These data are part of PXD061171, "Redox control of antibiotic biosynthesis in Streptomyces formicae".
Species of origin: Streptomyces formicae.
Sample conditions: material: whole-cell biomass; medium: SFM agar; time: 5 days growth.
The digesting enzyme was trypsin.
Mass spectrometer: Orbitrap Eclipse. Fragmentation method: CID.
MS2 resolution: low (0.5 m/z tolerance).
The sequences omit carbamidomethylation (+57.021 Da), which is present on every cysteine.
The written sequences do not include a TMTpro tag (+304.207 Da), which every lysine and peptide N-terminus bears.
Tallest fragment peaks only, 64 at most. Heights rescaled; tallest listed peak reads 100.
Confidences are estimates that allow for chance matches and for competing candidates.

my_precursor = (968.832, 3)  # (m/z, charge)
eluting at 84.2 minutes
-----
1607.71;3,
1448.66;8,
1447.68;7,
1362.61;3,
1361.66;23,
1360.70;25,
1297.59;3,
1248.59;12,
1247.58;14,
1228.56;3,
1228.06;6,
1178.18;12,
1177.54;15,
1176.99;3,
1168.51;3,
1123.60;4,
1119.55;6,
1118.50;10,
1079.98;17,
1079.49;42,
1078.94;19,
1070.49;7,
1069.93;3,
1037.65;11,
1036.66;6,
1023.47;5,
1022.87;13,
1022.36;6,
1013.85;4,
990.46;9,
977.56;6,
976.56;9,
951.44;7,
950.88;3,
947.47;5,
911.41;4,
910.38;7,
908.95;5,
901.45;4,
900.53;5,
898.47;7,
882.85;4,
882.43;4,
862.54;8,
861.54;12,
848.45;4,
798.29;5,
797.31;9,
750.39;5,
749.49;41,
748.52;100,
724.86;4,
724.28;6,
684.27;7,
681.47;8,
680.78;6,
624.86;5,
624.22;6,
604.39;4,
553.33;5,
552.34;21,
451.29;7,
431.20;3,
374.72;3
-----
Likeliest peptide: DLAQEEGAELSCSSFDLPVTK
Estimated probability: 99%
Runners-up: none close
Mods: only the fixed ones
Chemical formula: C113[13C]14H204N26[15N]4O44S
Explained intensity: 65%
Bonds covered: 13 of 20
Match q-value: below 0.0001
Species: Streptomyces formicae
Measured neutral mass: 2903.474 Da
Labelled peaks: 451.29 (y1), 552.34 (y2), 748.52 (y4), 374.72 (y4 2+), 861.54 (y5), 976.56 (y6), 1123.60 (y7), 1297.59 (y9), 604.39 (b3), 990.46 (b6), 1118.50 (b8), 1247.58 (b9), 1360.70 (b10), 680.78 (b10 2+), 1447.68 (b11), 724.28 (b11 2+), 1607.71 (b12), 1079.49 (b17 2+), 1176.99 (b19 2+), 882.43 (b14-H2O 2+), 1069.93 (b17-H2O 2+), 1022.87 (y16 2+ or b16 2+), 553.33 (y2 isotope), 749.49 (y4 isotope), 862.54 (y5 isotope), 977.56 (y6 isotope), 1119.55 (b8 isotope), 1248.59 (b9 isotope), 1361.66 (b10 isotope), 1448.66 (b11 isotope)